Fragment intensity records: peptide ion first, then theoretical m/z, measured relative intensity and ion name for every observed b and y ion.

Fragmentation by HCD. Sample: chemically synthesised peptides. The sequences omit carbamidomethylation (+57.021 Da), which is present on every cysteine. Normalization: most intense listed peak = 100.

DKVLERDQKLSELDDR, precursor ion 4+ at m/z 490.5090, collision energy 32
175.119 44 y_1
244.129 25 b_2
259.632 5 y_4++
290.146 92 y_2
343.198 19 b_3
371.216 4 b_6++
405.173 62 y_3
409.235 8 b_10+++
424.211 3 y_7++
428.730 5 b_7++
438.245 4 b_11+++
456.282 1 b_4
458.904 3 y_11+++
481.260 4 b_12+++
488.259 4 y_8++
501.918 5 y_12+++
518.257 58 y_4
518.954 3 b_13+++
539.613 53 y_13+++
552.288 10 y_9++
556.807 16 b_9++
557.297 16 b_14+++
572.636 100 y_14+++
615.334 14 y_15+++
656.865 3 b_11++
687.852 1 y_11++
721.386 4 b_12++
734.332 73 y_6
752.374 10 y_12++
808.916 10 y_13++
847.416 16 y_7
984.511 3 b_8

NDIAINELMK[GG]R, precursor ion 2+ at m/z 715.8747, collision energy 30
175.119 17 y_1
230.077 54 b_2
343.161 66 b_3
414.198 49 b_4
417.257 11 y_2
548.297 14 y_3
601.340 5 y_9++
658.853 14 y_10++
661.381 18 y_4
770.368 4 b_7
790.424 20 y_5
904.467 100 y_6
1017.551 68 y_7
1088.588 90 y_8
1201.672 6 y_9

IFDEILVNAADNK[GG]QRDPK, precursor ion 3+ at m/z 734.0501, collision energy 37
147.113 20 y_1
244.166 100 y_2
261.160 14 b_2
376.187 17 b_3
500.270 2 y_7++
505.229 17 b_4
515.294 6 y_4
593.302 1 y_9++
618.313 4 b_5
643.352 5 y_5
685.842 5 y_11++
735.376 7 y_12++
791.918 5 y_13++
848.460 2 y_14++
885.490 5 y_6
970.495 3 y_16++
999.533 20 y_7
1114.560 11 y_8
1185.597 12 y_9
1256.634 12 y_10
1370.677 23 y_11
1469.745 10 y_12
1582.830 7 y_13

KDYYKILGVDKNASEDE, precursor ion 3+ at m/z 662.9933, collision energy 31
148.060 78 y_1
244.129 29 b_2
263.087 100 y_2
349.679 2 b_5++
392.130 6 y_3
406.221 27 b_6++
407.193 16 b_3
462.763 20 b_7++
479.162 4 y_4
491.274 2 b_8++
540.808 4 b_9++
550.199 2 y_5
570.256 25 b_4
588.773 3 y_11++
598.322 7 b_10++
662.369 4 b_11++
664.242 3 y_6
698.351 45 b_5
709.362 4 y_13++
719.390 7 b_12++
754.909 13 b_13++
790.894 4 y_14++
792.337 9 y_7
798.425 12 b_14++
811.435 28 b_6
862.946 16 b_15++
872.425 6 y_15++
907.364 20 y_8
920.460 17 b_16++
924.519 8 b_7
929.939 15 y_16++
981.540 3 b_8
1006.432 7 y_9
1063.454 37 y_10
1080.609 6 b_9
1176.538 13 y_11
1195.636 4 b_10
1289.622 3 y_12

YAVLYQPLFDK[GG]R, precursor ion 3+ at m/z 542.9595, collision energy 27
175.119 3 y_1
209.132 2 y_2++
235.108 52 b_2
334.176 27 b_3
340.180 5 y_4++
396.722 1 y_5++
417.257 26 y_2
445.248 60 y_6++
447.260 24 b_4
509.277 6 y_7++
532.284 22 y_3
590.809 9 y_8++
610.324 15 b_5
647.351 8 y_9++
679.352 75 y_4
696.885 11 y_10++
732.404 3 y_11++
738.382 21 b_6
792.436 12 y_5
835.435 3 b_7
889.489 100 y_6
948.519 1 b_8
1017.548 6 y_7
1180.611 4 y_8

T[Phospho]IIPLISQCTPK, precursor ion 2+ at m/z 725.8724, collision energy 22
244.166 2 y_2
295.105 11 b_2
408.189 32 b_3
522.281 65 y_9++
578.823 14 y_10++
633.302 1 y_5
720.334 10 y_6
731.410 2 b_6
833.419 4 y_7
946.501 1 y_8
1043.555 100 y_9
1156.639 3 y_10

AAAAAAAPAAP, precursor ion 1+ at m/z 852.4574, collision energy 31
187.108 66 y_2
214.119 14 b_3
258.145 14 y_3
285.156 46 b_4
355.198 26 y_4
356.193 100 b_5
426.235 56 y_5
427.230 84 b_6
498.267 14 b_7
595.320 41 b_8
666.357 21 b_9

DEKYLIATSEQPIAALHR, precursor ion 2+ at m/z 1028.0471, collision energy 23
175.119 36 y_1
312.178 19 y_2
373.172 16 b_3
425.262 22 y_3
496.299 22 y_4
536.235 40 b_4
567.336 26 y_5
649.319 62 b_5
762.403 99 b_6
777.473 100 y_7
833.440 52 b_7
841.965 29 y_15++
905.532 45 y_8
906.012 47 y_16++
934.488 41 b_8
970.534 79 y_17++
1021.520 19 b_9
1034.574 42 y_9
1121.606 64 y_10
1150.563 22 b_10
1222.654 66 y_11
1278.621 30 b_11
1293.691 97 y_12
1406.775 37 y_13
1519.859 7 y_14

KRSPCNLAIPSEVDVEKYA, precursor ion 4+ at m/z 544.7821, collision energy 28
253.118 7 y_2
305.166 4 y_5++
362.679 2 y_6++
381.213 11 y_3
412.213 10 y_7++
428.727 4 b_7++
451.903 2 b_12+++
464.245 29 b_8++
510.256 26 y_4
520.787 82 b_9++
556.291 3 b_15+++
568.777 7 y_10++
609.324 22 y_5
612.830 15 b_11++
677.351 100 b_12++
724.351 51 y_6
726.885 8 b_13++
784.398 21 b_14++
823.420 10 y_7
833.933 2 b_15++
898.454 2 b_16++
927.483 4 b_8
952.462 2 y_8
1039.494 2 y_9
1040.567 16 b_9

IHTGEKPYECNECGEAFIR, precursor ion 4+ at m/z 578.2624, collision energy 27
175.119 12 y_1
218.139 3 y_3++
251.150 28 b_2
253.658 4 y_4++
288.203 17 y_2
333.682 2 b_6++
346.690 1 y_6++
352.198 5 b_3
352.510 2 b_9+++
426.705 9 y_7++
435.271 46 y_3
443.868 2 b_11+++
463.740 3 b_8++
486.882 11 b_12+++
506.309 96 y_4
528.261 14 b_9++
538.262 8 b_5
608.277 16 b_10++
635.351 26 y_5
665.298 38 b_11++
692.373 100 y_6
729.820 48 b_12++
809.835 10 b_13++
838.346 13 b_14++
852.403 30 y_7
902.867 9 b_15++
938.385 4 b_16++
981.446 1 y_8
1055.516 3 b_9
1215.546 1 b_10

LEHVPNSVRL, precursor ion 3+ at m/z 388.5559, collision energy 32
243.134 7 b_2
288.203 32 y_2
343.203 9 y_6++
380.193 100 b_3
387.271 26 y_3
474.303 63 y_4
479.261 24 b_4
588.346 30 y_5
685.399 64 y_6
784.468 14 y_7

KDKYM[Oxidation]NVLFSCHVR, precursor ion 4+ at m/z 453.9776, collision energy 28
175.119 26 y_1
206.127 21 y_3++
274.187 32 y_2
286.142 16 y_4++
329.658 26 y_5++
403.192 63 y_6++
411.246 53 y_3
448.221 16 b_7++
459.734 100 y_7++
504.763 16 b_8++
509.269 16 y_8++
523.927 11 y_12+++
562.269 63 y_13+++
566.290 11 y_9++
571.277 37 y_4
578.297 11 b_9++
658.309 63 y_5
721.339 5 y_11++
805.377 42 y_6
918.461 11 y_7

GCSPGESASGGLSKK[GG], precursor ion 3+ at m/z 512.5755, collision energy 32
131.081 5 y_1++
218.059 57 b_2
261.156 39 y_1
295.187 13 y_4++
305.091 19 b_3
323.698 12 y_5++
352.208 6 y_6++
389.251 29 y_2
395.725 9 y_7++
402.144 1 b_4
431.243 2 y_8++
459.166 2 b_5
474.759 2 y_9++
476.283 76 y_3
539.280 2 y_10++
567.791 5 y_11++
588.208 8 b_6
589.367 30 y_4
616.318 100 y_12++
646.388 45 y_5
659.833 43 y_13++
675.240 10 b_7
703.410 66 y_6
746.277 7 b_8
790.442 63 y_7
861.479 17 y_8
947.352 2 b_11
948.511 26 y_9
1077.553 7 y_10
1134.575 14 y_11